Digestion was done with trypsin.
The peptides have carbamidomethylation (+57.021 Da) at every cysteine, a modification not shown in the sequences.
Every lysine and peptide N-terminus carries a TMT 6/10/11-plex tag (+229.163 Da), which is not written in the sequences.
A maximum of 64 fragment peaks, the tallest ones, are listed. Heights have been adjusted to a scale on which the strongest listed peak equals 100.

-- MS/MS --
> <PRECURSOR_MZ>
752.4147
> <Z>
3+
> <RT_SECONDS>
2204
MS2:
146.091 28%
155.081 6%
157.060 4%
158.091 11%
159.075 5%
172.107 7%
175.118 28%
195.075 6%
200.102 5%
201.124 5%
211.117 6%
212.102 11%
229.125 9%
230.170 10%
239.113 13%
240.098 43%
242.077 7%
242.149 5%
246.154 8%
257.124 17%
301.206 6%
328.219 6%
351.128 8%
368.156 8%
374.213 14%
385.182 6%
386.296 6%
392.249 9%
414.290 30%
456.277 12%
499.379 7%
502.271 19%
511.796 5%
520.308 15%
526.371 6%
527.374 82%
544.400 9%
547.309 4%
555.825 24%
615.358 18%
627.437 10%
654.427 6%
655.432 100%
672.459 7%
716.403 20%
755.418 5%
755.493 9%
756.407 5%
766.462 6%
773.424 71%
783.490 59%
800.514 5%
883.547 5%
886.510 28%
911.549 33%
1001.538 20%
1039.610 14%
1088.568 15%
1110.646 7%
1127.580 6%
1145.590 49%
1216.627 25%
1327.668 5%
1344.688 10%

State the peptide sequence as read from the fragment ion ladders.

The precursor is at m/z 752.4147, its charge is 3+, and its neutral mass is 2254.222 Da.

y ions in order from the C-terminus, measured from water plus a proton (19.018):
y1 175.118: +156.100 = R
y2 246.154: +71.036 = A
y? 374.213: +128.059 = a gap that fits Q, or A + G (order open)
y? 502.271: +128.058 = Q
y? 615.358: +113.087 = L/I
y? 716.403: +101.045 = T
y? 773.424: +57.021 = G
y? 886.510: +113.086 = L/I
y? 1001.538: +115.028 = D
y? 1088.568: +87.030 = S
y? 1145.590: +57.022 = G
y? 1216.627: +71.037 = A
y? 1344.688: +128.061 = Q
From the end of the y ladder to the whole peptide (MH+): 910.54 = unidentified residues

The b series goes from the N-terminus, and its starting value is a proton (1.007):
b1 301.206: +300.199 = A with the terminal +229.16
b2 414.290: +113.084 = L/I
b3 527.374: +113.084 = L/I
b4 655.432: +128.058 = Q
b5 783.490: +128.058 = Q
b6 911.549: +128.059 = Q
b7 1039.610: +128.061 = Q
b8 1110.646: +71.036 = A

From these steps alone: ALLQQQQAGSDLGTLQ<gap 128.059>AR. Each L may be isoleucine.

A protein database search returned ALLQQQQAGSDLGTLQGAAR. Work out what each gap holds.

GA weighs 128.059, for the gap of 128.059.
Total: 2254.223 Da calculated, 2254.222 Da from the precursor.

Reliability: 99%
Interpreted peaks: 158.091 [y_1-NH3+], 159.075 [int(GT)], 172.107 [int(QA-CO)], 175.118 [y_1+], 200.102 [int(QA)], 230.170 [cleaved tag], 242.149 [int(LQ)], 246.154 [y_2+], 257.124 [int(QQ)], 301.206 [b_1+], 374.213 [y_4+], 385.182 [int(QQQ)], 386.296 [a_2+], 414.290 [b_2+], 499.379 [a_3+], 502.271 [y_5+], 527.374 [b_3+], 615.358 [y_6+], 627.437 [a_4+], 655.432 [b_4+], 716.403 [y_7+], 755.418 [y_8-H2O+], 755.493 [a_5+], 766.462 [b_5-NH3+], 773.424 [y_8+], 783.490 [b_5+], 886.510 [y_9+], 911.549 [b_6+], 1001.538 [y_10+], 1039.610 [b_7+], 1088.568 [y_11+], 1110.646 [b_8+], 1127.580 [y_12-H2O+], 1145.590 [y_12+], 1216.627 [y_13+], 1327.668 [y_14-NH3+], 1344.688 [y_14+]